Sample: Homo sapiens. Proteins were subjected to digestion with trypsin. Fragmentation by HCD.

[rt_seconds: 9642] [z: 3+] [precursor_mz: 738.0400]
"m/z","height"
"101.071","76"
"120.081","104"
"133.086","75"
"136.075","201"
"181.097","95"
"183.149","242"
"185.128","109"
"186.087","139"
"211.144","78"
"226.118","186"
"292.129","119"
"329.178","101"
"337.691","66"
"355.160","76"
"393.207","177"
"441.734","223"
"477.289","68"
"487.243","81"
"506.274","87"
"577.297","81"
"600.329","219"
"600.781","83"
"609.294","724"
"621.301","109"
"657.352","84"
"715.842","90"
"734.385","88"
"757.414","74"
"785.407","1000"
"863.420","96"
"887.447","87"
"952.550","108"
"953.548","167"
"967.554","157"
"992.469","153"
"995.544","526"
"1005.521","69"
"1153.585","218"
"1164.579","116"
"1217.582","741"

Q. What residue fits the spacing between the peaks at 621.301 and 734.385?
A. The spacing comes out at 113.084. That corresponds to leucine or isoleucine (L/I), residue mass 113.084.

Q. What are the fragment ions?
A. 101.07 -> imm. Q, 183.15 -> internal PL-28, 186.09 -> internal GQ, 211.14 -> internal PL, 226.12 -> internal QP, 329.18 -> b7^2+, 355.16 -> internal PQE, 393.21 -> b8^2+, 441.73 -> b9^2+, 487.24 -> b5, 506.27 -> y4, 577.30 -> y10-64^2+, 600.33 -> b6, 600.78 -> y10-17^2+, 609.29 -> y10^2+, 621.30 -> y5, 657.35 -> b7, 734.39 -> y6, 757.41 -> a8, 785.41 -> b8, 863.42 -> y7, 967.55 -> a10, 992.47 -> y8, 995.54 -> b10, 1153.59 -> y10-64, 1217.58 -> y10

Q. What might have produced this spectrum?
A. RAMAGLGQPLPQEELDAM(ox)IR [good]

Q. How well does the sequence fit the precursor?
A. We calculate m/z 738.0453, so the error is -7.2 ppm.

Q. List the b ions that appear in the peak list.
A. b5, b6, b7, b8, b9 and b10.

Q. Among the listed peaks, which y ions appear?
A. y4, y5, y6, y7, y8 and y10.